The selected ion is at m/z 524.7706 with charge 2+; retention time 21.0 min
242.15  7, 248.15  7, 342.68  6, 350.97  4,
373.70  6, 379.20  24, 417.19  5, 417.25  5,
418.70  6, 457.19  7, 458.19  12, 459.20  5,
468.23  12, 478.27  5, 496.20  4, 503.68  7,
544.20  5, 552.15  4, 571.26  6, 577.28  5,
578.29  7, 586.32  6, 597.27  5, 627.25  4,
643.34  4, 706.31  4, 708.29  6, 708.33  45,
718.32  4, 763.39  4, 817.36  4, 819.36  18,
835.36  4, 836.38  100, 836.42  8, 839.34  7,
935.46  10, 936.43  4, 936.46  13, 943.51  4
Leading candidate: IVQDDVMTK
Match probability: 0.99
Modified residues: none; Calculated monoisotopic mass: 1047.5270 Da; Mass error: -0.4 ppm; Cleavages seen: 5 of 8; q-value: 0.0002; Observed mass: 1047.527 Da
Peaks accounted for: y(3) 379.20 | y(4) 478.27 | y(6) 708.33 | y(7) 836.38 | y(7)++ 418.70 | y(8) 935.46 | y(8)++ 468.23 | b(5) 571.26 | y(7)-NH3 819.36 | VQDD internal 458.19

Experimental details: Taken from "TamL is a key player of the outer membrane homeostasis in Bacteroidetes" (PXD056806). Origin (species): Flavobacterium johnsoniae. The study asks what the TamA-like lipoprotein TamL does in the Bacteroidota Flavobacterium johnsoniae, using an IPTG-controlled TamL depletion strain. Cells were grown with IPTG (TamL expressed) or without it (TamL depleted), and outer membrane fractions and outer membrane vesicles were compared by label-free proteomics, with lipidomics and pull-downs as further analyses. Experimental condition: medium: CYE medium. Proteolysis: trypsin. Data acquired on timsTOF Pro.